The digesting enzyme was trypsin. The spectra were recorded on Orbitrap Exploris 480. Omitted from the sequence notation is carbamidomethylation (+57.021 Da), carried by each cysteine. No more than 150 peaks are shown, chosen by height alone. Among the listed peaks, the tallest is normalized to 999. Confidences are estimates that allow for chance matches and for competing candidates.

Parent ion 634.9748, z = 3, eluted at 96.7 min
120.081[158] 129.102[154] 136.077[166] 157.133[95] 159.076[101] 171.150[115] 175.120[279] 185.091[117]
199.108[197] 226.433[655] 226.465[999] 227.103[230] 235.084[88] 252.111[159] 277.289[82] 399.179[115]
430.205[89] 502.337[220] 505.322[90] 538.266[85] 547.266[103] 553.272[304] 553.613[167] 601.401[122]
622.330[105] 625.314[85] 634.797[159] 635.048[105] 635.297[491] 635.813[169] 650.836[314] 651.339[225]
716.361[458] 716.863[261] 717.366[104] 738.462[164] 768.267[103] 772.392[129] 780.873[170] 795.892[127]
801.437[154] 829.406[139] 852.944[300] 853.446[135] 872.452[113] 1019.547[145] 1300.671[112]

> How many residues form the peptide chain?
17 amino acid residues.

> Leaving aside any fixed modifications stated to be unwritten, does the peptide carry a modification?
None.

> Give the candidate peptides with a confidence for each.
ASSPEMGQDFDHVTLLR (99%)

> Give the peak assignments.
716.361 -> y12++; 650.836 -> y11++; 553.272 -> y14+++; 175.120 -> y1; 716.863 -> y12++ 13C; 651.339 -> y11++ 13C; 502.337 -> y4; 780.873 -> y13++; 738.462 -> y6; 120.081 -> imm F; 829.406 -> y14++; 601.401 -> y5; 1300.671 -> y11; 622.330 -> y10++; 717.366 -> y12++ 13C2; 159.076 -> b2